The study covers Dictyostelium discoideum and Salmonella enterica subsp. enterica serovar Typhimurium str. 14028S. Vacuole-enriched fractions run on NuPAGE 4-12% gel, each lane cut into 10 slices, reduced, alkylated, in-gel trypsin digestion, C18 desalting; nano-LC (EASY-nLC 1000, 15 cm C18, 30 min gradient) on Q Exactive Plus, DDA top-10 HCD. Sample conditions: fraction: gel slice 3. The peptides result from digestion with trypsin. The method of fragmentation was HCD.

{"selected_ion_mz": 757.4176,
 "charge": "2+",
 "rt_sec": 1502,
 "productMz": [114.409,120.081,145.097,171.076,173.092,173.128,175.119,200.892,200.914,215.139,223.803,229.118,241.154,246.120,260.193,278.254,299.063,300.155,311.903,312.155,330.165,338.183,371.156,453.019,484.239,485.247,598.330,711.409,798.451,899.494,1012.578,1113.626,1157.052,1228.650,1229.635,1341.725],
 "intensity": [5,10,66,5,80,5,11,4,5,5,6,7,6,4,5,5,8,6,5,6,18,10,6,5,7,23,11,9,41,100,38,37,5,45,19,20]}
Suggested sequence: TALDTLTSLLFYR (99%)
Elemental formula: C70H112N16O21
Mass error: +1.2 ppm
Bonds covered: 11 of 12
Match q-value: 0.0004
Stretches of unproven order: T1-A2
Interpreted peaks: 899.494 [y7+], 173.092 [b2+], 145.097 [a2+], 1228.650 [y10+], 798.451 [y6+], 1012.578 [y8+], 1113.626 [y9+], 485.247 [y3+], 1341.725 [y11+], 330.165 [internal LDT], 598.330 [y4+], 175.119 [y1+], 120.081 [immonium F], 338.183 [y2+], 711.409 [y5+], 229.118 [internal LD], 484.239 [b5-H2O+], 312.155 [internal LDT-H2O], 300.155 [internal ALD], 215.139 [internal TL]